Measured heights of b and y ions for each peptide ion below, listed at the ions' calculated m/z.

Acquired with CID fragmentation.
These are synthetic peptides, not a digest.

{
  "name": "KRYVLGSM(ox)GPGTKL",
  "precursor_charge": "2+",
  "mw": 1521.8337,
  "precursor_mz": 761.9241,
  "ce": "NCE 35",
  "msms": [[547.335, 18, "b4"], [572.340, 18, "y6"], [632.329, 24, "b12²⁺"], [660.419, 35, "b5"], [696.377, 100, "b13²⁺"], [697.877, 35, "y13²⁺"], [717.441, 18, "b6"], [863.429, 18, "y9"], [951.508, 6, "b8"], [1008.530, 12, "b9"]]
}

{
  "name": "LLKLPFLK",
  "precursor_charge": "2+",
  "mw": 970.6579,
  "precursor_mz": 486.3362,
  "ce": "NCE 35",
  "msms": [[147.113, 6, "y1"], [227.175, 21, "b2"], [234.681, 6, "b4²⁺"], [260.197, 8, "y2"], [283.207, 1, "b5²⁺"], [355.270, 10, "b3"], [356.741, 4, "b6²⁺"], [373.252, 78, "y6²⁺"], [407.265, 4, "y3"], [413.283, 3, "b7²⁺"], [429.794, 41, "y7²⁺"], [468.354, 56, "b4"], [504.318, 39, "y4"], [565.407, 2, "b5"], [617.402, 55, "y5"], [712.476, 9, "b6"], [745.497, 100, "y6"], [825.560, 18, "b7"], [858.581, 7, "y7"]]
}

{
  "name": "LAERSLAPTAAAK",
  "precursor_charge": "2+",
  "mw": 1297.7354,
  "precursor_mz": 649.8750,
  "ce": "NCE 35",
  "msms": [[218.150, 12, "y2"], [289.187, 12, "y3"], [360.224, 8, "y4"], [419.743, 4, "b8²⁺"], [461.272, 20, "y5"], [470.272, 24, "b4"], [493.293, 36, "y10²⁺"], [505.785, 32, "b10²⁺"], [541.304, 28, "b11²⁺"], [557.304, 12, "b5"], [558.325, 72, "y6"], [576.822, 8, "b12²⁺"], [593.333, 12, "y12²⁺"], [629.362, 28, "y7"], [670.388, 16, "b6"], [741.425, 100, "b7"], [742.446, 44, "y8"], [829.478, 20, "y9"], [939.526, 16, "b9"], [1010.563, 32, "b10"], [1081.600, 80, "b11"], [1152.637, 80, "b12"]]
}

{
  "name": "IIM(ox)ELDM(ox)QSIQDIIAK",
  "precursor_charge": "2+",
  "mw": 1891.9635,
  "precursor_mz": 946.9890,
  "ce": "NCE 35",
  "msms": [[331.234, 31, "y3"], [374.211, 11, "b3"], [444.318, 11, "y4"], [503.253, 21, "b4"], [559.345, 31, "y5"], [616.337, 26, "b5"], [687.404, 59, "y6"], [695.866, 2, "y12²⁺"], [731.364, 17, "b6"], [760.387, 2, "y13²⁺"], [800.488, 27, "y7"], [833.905, 91, "y14²⁺"], [878.400, 24, "b7"], [887.520, 82, "y8"], [890.447, 8, "y15²⁺"], [1006.458, 43, "b8"], [1015.578, 36, "y9"], [1093.490, 15, "b9"], [1162.614, 35, "y10"], [1206.574, 26, "b10"], [1277.641, 100, "y11"], [1334.633, 23, "b11"], [1390.725, 22, "y12"], [1449.660, 22, "b12"], [1519.767, 31, "y13"], [1562.744, 59, "b13"], [1666.803, 2, "y14"], [1675.828, 51, "b14"], [1746.865, 11, "b15"]]
}

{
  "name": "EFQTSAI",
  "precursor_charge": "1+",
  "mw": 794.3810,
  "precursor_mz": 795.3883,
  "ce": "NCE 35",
  "msms": [[391.219, 2, "y4"], [405.177, 7, "b3"], [506.225, 11, "b4"], [519.277, 7, "y5"], [593.257, 34, "b5"], [664.294, 100, "b6"]]
}

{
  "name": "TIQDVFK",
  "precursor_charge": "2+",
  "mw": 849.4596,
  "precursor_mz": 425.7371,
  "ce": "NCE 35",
  "msms": [[215.139, 23, "b2"], [294.181, 2, "y2"], [343.198, 2, "b3"], [375.213, 2, "y6²⁺"], [508.277, 6, "y4"], [636.335, 100, "y5"], [704.361, 1, "b6"]]
}

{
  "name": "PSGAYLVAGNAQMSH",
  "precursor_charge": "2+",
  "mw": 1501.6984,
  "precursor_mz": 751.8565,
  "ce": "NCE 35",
  "msms": [[242.114, 2, "b3"], [243.109, 2, "y2"], [313.151, 8, "b4"], [374.149, 6, "y3"], [457.711, 5, "y9²⁺"], [476.214, 16, "b5"], [502.208, 8, "y4"], [573.245, 12, "y5"], [589.298, 41, "b6"], [595.785, 2, "y11²⁺"], [631.303, 2, "y12²⁺"], [687.288, 18, "y6"], [688.366, 52, "b7"], [703.330, 1, "y14²⁺"], [744.309, 29, "y7"], [759.404, 10, "b8"], [815.346, 100, "y8"], [816.425, 39, "b9"], [914.415, 64, "y9"], [930.468, 5, "b10"], [1001.505, 8, "b11"], [1027.499, 32, "y10"], [1129.564, 5, "b12"], [1190.562, 15, "y11"], [1260.604, 4, "b13"], [1261.599, 4, "y12"], [1318.621, 4, "y13"], [1347.636, 10, "b14"]]
}

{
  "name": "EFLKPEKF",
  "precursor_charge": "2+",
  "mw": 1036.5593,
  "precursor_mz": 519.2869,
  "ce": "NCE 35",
  "msms": [[166.086, 32, "y1"], [260.642, 3, "y4²⁺"], [277.118, 15, "b2"], [294.181, 40, "y2"], [372.700, 9, "b6²⁺"], [381.231, 4, "y6²⁺"], [390.202, 6, "b3"], [423.224, 15, "y3"], [436.747, 74, "b7²⁺"], [454.766, 2, "y7²⁺"], [520.277, 2, "y4"], [615.350, 8, "b5"], [648.372, 1, "y5"], [744.393, 100, "b6"], [761.456, 4, "y6"], [872.488, 51, "b7"], [908.524, 6, "y7"]]
}

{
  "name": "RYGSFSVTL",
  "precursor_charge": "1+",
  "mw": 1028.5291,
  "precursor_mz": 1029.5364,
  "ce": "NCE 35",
  "msms": [[320.172, 9, "b2"], [377.193, 8, "b3"], [464.225, 7, "b4"], [566.318, 22, "y5"], [611.294, 3, "b5"], [653.350, 23, "y6"], [698.326, 20, "b6"], [710.372, 5, "y7"], [797.394, 23, "b7"], [873.435, 12, "y8"], [898.442, 100, "b8"]]
}

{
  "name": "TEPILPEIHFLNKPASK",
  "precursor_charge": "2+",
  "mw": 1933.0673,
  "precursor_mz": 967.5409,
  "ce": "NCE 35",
  "msms": [[402.235, 7, "y4"], [441.234, 3, "b4"], [530.330, 2, "y5"], [554.318, 6, "b5"], [577.838, 1, "y10²⁺"], [644.373, 3, "y6"], [690.885, 23, "y12²⁺"], [747.427, 14, "y13²⁺"], [757.457, 4, "y7"], [780.414, 1, "b7"], [852.496, 100, "y15²⁺"], [893.498, 2, "b8"], [894.488, 2, "b16²⁺"], [904.525, 6, "y8"], [1030.557, 3, "b9"], [1041.584, 10, "y9"], [1154.668, 5, "y10"], [1177.625, 3, "b10"], [1283.711, 1, "y11"], [1290.709, 3, "b11"], [1380.763, 59, "y12"], [1404.752, 2, "b12"], [1493.848, 6, "y13"], [1532.847, 7, "b13"]]
}

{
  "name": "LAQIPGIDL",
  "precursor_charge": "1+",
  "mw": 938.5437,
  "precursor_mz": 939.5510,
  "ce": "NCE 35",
  "msms": [[313.187, 2, "b3"], [426.271, 3, "b4"], [514.287, 100, "y5"], [580.345, 6, "b6"], [627.371, 9, "y6"], [693.429, 29, "b7"], [755.430, 3, "y7"], [808.456, 9, "b8"]]
}

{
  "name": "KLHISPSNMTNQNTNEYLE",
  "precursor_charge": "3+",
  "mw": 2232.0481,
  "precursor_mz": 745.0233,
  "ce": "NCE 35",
  "msms": [[261.145, 5, "y2"], [424.208, 2, "y3"], [439.248, 2, "b8²⁺"], [504.768, 4, "b9²⁺"], [553.250, 1, "y4"], [555.292, 6, "b10²⁺"], [579.361, 2, "b5"], [612.314, 3, "b11²⁺"], [667.293, 1, "y5"], [676.414, 5, "b6"], [733.364, 11, "b13²⁺"], [783.888, 1, "b14²⁺"], [840.910, 2, "b15²⁺"], [882.384, 2, "y7"], [905.431, 21, "b16²⁺"], [986.963, 70, "b17²⁺"], [1010.443, 2, "y8"], [1043.505, 100, "b18²⁺"], [1124.485, 2, "y9"], [1225.533, 2, "y10"]]
}